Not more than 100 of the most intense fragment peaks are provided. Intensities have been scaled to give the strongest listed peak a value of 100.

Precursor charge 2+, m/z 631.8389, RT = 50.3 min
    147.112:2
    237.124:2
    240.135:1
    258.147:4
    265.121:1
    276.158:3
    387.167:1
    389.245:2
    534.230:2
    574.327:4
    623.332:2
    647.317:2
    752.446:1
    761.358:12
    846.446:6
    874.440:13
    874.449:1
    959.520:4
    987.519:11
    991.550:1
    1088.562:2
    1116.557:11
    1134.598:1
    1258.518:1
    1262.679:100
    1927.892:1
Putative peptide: DRDFLNLLEK
Est. probability: 0.99
Error: -2.7 ppm; Share of listed intensity explained: 91%; Bonds covered: 9 of 9; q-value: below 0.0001; Precursor neutral mass: 1261.663 Da; Stretches of unproven order: none
What each peak is:
ion	m/z
y1	147.112
y2	276.158
y3	389.245
y8	991.550
y9²⁺	574.327
b3	387.167
b4	534.230
b5	647.317
b6	761.358
b7	874.440
b8	987.519
b9	1116.557
y2-H2O	258.147
a7	846.446
p-NH3²⁺	623.332
p	1262.679

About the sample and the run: Digestion was done with trypsin.